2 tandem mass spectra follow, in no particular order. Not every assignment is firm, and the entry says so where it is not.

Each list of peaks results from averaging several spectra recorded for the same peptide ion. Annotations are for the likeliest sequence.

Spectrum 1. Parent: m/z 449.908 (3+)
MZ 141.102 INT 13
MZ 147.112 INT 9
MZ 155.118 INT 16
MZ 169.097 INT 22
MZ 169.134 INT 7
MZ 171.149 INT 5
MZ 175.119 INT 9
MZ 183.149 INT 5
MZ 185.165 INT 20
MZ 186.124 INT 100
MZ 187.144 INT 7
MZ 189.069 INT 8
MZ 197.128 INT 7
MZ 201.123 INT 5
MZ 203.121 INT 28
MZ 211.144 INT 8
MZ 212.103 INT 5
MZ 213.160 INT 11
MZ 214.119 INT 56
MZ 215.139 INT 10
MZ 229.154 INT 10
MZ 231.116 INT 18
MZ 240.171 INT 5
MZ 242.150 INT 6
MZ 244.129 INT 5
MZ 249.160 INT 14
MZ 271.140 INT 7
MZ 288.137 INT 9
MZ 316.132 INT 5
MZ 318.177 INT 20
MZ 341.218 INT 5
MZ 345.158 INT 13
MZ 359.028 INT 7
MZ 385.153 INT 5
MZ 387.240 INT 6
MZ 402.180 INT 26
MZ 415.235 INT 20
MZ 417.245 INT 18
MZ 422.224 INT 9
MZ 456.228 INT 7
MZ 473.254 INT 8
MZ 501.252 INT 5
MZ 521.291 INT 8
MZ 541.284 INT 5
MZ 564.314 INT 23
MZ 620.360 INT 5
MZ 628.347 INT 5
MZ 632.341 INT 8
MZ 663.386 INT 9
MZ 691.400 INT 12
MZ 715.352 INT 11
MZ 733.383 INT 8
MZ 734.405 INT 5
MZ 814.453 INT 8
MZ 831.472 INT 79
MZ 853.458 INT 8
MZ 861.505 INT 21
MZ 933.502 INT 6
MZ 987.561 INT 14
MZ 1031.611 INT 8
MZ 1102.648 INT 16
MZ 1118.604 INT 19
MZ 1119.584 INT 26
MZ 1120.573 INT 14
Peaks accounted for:
- 147.112: y(1)
- 318.177: y(3)
- 417.245: y(4)
- 564.314: y(5)
- 663.386: y(6)
- 831.472: y(8)
- 987.561: y(10)
- 214.119: b(2)
- 814.453: y(8)-NH3
- 186.124: a(2)
- 271.140: int(VNG)
- 415.235: int(PAVF)
- 628.347: int(PAVFVN)
Suggested sequence: NVM(+15.99)GVPAVFVNGK (confidence 90%); else NVMGVP(+15.99)AVFVNGK (confidence 5%)
These differ only in where the modification sits.

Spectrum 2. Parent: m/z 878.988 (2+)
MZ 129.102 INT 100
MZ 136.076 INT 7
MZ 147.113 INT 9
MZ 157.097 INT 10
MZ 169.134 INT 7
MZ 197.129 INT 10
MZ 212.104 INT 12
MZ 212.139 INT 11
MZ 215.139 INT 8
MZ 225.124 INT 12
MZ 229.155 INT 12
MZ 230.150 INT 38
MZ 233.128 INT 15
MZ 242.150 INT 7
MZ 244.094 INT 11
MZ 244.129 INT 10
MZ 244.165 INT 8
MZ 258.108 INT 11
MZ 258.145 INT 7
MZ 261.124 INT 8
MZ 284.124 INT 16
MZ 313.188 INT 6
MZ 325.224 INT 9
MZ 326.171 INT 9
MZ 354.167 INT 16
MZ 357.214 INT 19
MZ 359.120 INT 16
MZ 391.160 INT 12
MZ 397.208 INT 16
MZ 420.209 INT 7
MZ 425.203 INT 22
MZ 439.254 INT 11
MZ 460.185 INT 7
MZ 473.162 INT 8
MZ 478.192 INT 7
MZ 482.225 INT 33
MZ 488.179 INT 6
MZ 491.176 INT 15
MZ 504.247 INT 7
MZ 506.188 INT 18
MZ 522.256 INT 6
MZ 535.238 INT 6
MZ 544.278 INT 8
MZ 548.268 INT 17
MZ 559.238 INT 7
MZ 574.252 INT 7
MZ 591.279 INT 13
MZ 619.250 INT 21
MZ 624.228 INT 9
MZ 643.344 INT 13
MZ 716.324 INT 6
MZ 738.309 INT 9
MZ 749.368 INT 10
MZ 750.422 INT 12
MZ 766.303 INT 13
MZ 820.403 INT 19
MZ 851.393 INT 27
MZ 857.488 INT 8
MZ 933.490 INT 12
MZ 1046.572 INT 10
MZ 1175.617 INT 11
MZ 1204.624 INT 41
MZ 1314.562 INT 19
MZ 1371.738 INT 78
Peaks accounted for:
- 147.113: y(1)
- 420.209: y(4)
- 535.238: y(5)
- 749.368: y(7)
- 820.403: y(8)
- 933.490: y(9)
- 1046.572: y(10)
- 1175.617: y(11)
- 1371.738: y(13)
- 750.422: y(14)^2
- 157.097: b(1)
- 258.145: b(2)
- 129.102: a(1)
- 230.150: a(2)
- 325.224: int(KPV)
- 326.171: int(PVE)
- 439.254: int(PVEL)
Suggested sequence: (+43.01)-LTKPVELIATLDDSAK (confidence 75%); else LTK(+43.01)PVELIATLDDSAK (confidence 20%)
These differ only in where the modification sits.

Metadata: The specimen is from Escherichia coli. The peptide ions were fragmented by HCD.